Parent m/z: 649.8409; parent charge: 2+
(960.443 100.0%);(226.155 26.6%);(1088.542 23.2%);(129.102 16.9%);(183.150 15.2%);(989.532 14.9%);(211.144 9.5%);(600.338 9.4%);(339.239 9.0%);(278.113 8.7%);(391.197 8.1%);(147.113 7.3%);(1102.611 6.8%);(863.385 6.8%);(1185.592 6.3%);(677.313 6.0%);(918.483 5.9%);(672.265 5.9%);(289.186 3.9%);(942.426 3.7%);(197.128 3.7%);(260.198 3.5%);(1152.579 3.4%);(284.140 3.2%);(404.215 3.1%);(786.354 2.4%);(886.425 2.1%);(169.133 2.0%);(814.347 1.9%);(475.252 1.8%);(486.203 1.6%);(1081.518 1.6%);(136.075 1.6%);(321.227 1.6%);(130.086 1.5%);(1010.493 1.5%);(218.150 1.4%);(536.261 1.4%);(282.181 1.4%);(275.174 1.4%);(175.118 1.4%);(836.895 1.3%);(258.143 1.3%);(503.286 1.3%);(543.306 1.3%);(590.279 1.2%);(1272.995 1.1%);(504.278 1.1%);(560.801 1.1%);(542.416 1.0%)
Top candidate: LPKPWSDADAAK, probability 99%
Formula: C59H91N15O18
Calculated monoisotopic mass: 1297.6667 Da
Matched intensity: 75%
Cleavages seen: 11 of 11
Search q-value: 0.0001
Species: Trichoplusia ni
Measured neutral mass: 1297.667 Da
Order not shown by the fragments: none
Fragment matches: 129.102 y1-H2O; 130.086 y1-NH3; 147.113 y1; 183.150 a2; 211.144 b2; 218.150 y2; 226.155 int(PK); 284.140 int(PW); 289.186 y3; 321.227 b3-H2O; 339.239 b3; 404.215 y4; 475.252 y5; 536.261 y10-NH3++; 590.279 y6; 672.265 int(PWSDAD); 677.313 y7; 863.385 y8; 942.426 y9-H2O; 960.443 y9; 1010.493 b9; 1088.542 y10; 1152.579 b11; 1185.592 y11

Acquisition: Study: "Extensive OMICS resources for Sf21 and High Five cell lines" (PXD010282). Organisms in this study: Spodoptera frugiperda and Trichoplusia ni. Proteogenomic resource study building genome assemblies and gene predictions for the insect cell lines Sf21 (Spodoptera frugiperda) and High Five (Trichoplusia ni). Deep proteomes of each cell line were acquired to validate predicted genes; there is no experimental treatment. Recorded for this sample: strain: High Five; material: cells; extract: tryptic peptides, high pH reversed-phase prefractionated; method: MaxQuant Andromeda peak list, HCD FTMS. Proteolytic enzyme: trypsin. The software merged each recognised isotope cluster into one peak at charge 1.